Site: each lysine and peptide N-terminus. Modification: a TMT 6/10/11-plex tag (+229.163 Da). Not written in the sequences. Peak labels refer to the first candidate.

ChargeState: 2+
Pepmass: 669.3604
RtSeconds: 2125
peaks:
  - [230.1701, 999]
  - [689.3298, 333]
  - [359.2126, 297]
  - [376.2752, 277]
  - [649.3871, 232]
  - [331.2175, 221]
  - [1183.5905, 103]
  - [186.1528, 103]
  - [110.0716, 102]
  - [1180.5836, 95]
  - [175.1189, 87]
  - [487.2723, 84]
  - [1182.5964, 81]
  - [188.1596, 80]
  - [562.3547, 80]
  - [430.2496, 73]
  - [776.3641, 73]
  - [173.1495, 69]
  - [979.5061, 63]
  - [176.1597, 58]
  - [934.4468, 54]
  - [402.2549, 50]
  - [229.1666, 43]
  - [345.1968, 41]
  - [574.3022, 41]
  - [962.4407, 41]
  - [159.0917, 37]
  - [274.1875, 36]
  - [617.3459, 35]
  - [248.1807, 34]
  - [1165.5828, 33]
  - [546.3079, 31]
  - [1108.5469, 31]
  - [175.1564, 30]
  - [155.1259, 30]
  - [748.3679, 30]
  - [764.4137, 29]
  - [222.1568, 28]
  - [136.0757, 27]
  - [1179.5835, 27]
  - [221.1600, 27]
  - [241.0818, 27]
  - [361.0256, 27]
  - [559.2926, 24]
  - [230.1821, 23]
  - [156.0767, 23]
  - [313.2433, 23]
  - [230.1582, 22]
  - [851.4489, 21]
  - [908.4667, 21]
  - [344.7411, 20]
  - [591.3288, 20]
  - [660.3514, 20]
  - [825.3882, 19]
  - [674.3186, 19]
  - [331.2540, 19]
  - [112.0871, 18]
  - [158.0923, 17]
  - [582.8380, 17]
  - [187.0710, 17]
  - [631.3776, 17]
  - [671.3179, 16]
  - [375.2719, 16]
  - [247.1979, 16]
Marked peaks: [(376.28, "y1 +K"), (562.35, "y2 +W"), (649.39, "y3 +S"), (764.41, "y4 +D"), (851.45, "y5 +S"), (908.47, "y6 +G"), (979.51, "y7 +A"), (359.21, "b1 +E"), (430.25, "b2 +A"), (487.27, "b3 +G"), (574.30, "b4 +S"), (689.33, "b5 +D"), (776.36, "b6 +S"), (962.44, "b7 +W"), (631.38, "y3-H2O"), (671.32, "b5-H2O"), (331.22, "a1"), (402.25, "a2"), (546.31, "a4"), (748.37, "a6"), (934.45, "a7"), (660.35, "prec-H2O^2"), (159.09, "imm. W"), (230.17, "tag ion")]
Sequences that fit:
1) EAGSDSWK (high, 99%)
PTMs: only the fixed ones; Calculated mass: 1336.7029 Da; Precursor error: +2.5 ppm; Neutral mass: 1336.706 Da; Stretches of unproven order: none

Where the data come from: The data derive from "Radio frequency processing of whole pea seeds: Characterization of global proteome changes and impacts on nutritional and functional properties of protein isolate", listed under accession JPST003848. Sample organism: Lathyrus oleraceus subsp. oleraceus. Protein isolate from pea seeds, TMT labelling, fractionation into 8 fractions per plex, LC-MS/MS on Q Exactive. Experimental condition: material: seed protein isolate. Protease: trypsin. The spectra come from Q Exactive, and fragmentation was by HCD.